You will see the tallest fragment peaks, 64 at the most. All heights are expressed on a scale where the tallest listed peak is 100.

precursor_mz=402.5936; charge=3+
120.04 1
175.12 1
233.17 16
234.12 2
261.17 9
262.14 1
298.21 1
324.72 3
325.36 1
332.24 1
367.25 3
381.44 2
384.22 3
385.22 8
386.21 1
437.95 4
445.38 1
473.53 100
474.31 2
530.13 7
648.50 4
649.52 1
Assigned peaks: y5+ = 648.50 | y5++ = 324.72 | y6++ +L = 381.44 | y7++ +L = 437.95 | y8++ +A = 473.53 | y9++ +I = 530.13 | b2+ +FI = 261.17 | a2+ = 233.17 | y5+ isotope = 649.52
Candidate peptides: {"FIALLPYLKK": "99%"}
Mods: none | Chemical formula: C62H100N12O12 | Calculated monoisotopic mass: 1204.7584 Da | Precursor mass error: +0.5 ppm | Explained intensity: 85% | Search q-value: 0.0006 | Observed mass: 1204.759 Da | Order taken from the database: P6-K10

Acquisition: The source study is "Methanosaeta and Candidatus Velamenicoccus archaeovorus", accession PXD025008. Experimental condition: run type: fraction series; organism: Methanosaeta and Candidatus Velamenicoccus archaeovorus (enrichment culture); material: cells; medium: methanogenic medium with limonene as carbon source; fraction: gel slice 10. Cleaved with trypsin. Peptides were fragmented with CID and the spectra were recorded on LTQ Orbitrap Velos. MS2 resolution: low (0.5 m/z tolerance).